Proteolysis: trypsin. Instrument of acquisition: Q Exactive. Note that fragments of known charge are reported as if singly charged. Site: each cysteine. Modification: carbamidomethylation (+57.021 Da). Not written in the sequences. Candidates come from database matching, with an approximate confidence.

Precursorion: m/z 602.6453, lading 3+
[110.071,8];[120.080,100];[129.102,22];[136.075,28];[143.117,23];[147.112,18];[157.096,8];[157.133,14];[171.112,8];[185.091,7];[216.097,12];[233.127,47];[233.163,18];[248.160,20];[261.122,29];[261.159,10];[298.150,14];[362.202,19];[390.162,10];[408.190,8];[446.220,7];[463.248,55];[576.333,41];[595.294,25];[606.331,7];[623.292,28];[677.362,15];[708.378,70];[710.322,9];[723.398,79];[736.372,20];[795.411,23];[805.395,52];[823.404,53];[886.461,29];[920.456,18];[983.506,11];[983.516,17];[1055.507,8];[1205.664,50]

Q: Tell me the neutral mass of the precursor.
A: That works out to 1804.914 Da: (m/z − 1.00728) × 3.

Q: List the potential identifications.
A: FDRGFISPYFITNTK
Match probability: 0.99
Close rivals: nothing close

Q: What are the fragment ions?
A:
* 120.080 = immonium F
* 129.102 = y1-H2O
* 136.075 = immonium Y
* 147.112 = y1
* 157.096 = internal SP-CO
* 185.091 = internal SP
* 216.097 = internal TN
* 233.127 = internal PY-CO
* 233.163 = internal FI-CO
* 248.160 = y2
* 261.122 = internal PY
* 261.159 = internal FI
* 362.202 = y3
* 408.190 = internal PYF
* 446.220 = y4-NH3
* 463.248 = y4
* 576.333 = y5
* 595.294 = a5
* 623.292 = b5
* 708.378 = a6
* 723.398 = y6
* 736.372 = b6
* 795.411 = a7
* 805.395 = b7-H2O
* 823.404 = b7
* 886.461 = y7
* 920.456 = b8
* 983.516 = y8

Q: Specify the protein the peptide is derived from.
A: Chaperone ATPase (DASC09_038760, A0AAV5QPB2, Saccharomycopsis crataegensis), residues 216 to 230.

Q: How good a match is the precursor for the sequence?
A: Theory gives m/z 602.6455; the error is then -0.4 ppm.

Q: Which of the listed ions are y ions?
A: y1, y2, y3, y4, y5, y6, y7 and y8.

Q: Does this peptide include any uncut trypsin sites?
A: The count is 1, after R3.